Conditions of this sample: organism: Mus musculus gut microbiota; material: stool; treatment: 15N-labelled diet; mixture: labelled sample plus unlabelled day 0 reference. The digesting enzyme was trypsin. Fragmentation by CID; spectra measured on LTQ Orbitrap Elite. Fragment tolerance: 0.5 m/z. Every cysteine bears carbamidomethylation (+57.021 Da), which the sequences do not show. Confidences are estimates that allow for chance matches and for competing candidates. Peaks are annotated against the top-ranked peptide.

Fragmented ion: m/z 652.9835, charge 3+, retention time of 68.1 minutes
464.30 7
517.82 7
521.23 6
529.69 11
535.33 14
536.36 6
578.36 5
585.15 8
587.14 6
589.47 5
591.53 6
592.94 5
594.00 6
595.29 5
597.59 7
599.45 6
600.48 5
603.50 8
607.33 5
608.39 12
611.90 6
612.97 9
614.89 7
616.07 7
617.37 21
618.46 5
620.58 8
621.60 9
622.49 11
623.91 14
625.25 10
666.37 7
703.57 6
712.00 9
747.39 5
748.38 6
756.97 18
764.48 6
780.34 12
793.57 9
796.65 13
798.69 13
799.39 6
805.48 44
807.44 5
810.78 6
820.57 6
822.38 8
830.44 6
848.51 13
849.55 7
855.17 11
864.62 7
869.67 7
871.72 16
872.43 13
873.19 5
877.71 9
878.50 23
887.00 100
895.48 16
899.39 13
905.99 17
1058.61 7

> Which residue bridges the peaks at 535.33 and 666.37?
The step is 131.04; methionine (M) has residue mass 131.04 and matches it.

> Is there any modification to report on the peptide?
No, none to report.

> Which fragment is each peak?
464.30 = y4; 535.33 = y5 +A; 666.37 = y6 +M; 780.34 = y7 +N; 895.48 = y8 +D; 1058.61 = y9 +Y; 529.69 = y9^2+; 756.97 = y13^2+; 805.48 = y14^2+ +P; 887.00 = y15^2+ +Y; 899.39 = b8; 712.00 = b12^2+; 747.39 = b13^2+ +A; 905.99 = b16^2+ +FGL; 536.36 = y5 iso1

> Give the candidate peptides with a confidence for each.
ALYPHMSVYDNMAFGLK
ID confidence: firm

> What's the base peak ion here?
m/z 887.00 is identified as y15^2+, representing the last 15 residues (YPHMSVYDNMAFGLK), charge 2+.

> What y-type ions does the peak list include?
y4, y5, y6, y7, y8, y9, y13, y14 and y15.

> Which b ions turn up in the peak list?
b8, b12, b13 and b16.

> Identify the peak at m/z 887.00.
The ion y15^2+ accounts for m/z 887.00: the last 15 residues (YPHMSVYDNMAFGLK), charge 2+.